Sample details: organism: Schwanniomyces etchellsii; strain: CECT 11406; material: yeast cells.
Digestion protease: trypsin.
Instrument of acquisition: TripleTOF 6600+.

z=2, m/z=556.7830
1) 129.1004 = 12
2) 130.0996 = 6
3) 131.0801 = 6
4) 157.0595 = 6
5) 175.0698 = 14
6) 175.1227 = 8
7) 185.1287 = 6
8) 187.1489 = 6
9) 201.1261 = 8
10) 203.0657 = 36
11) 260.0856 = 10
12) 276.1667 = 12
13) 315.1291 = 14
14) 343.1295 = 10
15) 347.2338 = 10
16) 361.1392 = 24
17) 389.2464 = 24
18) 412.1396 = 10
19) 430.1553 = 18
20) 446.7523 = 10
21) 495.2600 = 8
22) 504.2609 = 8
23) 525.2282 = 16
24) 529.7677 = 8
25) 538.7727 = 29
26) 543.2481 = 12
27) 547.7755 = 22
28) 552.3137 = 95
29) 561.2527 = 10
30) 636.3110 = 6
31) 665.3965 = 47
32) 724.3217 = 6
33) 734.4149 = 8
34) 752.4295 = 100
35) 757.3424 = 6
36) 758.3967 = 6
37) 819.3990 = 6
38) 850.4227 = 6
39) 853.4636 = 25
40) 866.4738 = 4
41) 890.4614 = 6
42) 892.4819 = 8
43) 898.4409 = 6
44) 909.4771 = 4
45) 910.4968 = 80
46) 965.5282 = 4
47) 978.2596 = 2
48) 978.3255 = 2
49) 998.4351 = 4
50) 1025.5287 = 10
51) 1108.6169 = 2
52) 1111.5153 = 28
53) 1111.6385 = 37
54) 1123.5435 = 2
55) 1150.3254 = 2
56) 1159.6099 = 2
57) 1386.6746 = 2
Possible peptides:
#1 SDGTSIYLTR - fairly confident
#2 SDGTSLYITR - doubtful
The sequence fits with Ile and with Leu.
Molecular formula: C47H77N13O18; Neutral mass: 1111.551 Da; Order not shown by the fragments: T9-R10
Annotation under the best match: y6 752.4295; y4 552.3137; y8 910.4968; y5 665.3965; b2 203.0657; y7 853.4636; b4 361.1392; y3 389.2464; precursor-H2O^2 547.7755; b5-H2O 430.1553; a2 175.0698; y2 276.1667; b6-H2O 543.2481; y8-H2O^2 446.7523; b3 260.0856; b4-H2O 343.1295; b6 561.2527; y9 1025.5287; y9-H2O^2 504.2609; y6-H2O 734.4149; y8-H2O 892.4819; b7 724.3217; b8-H2O 819.3990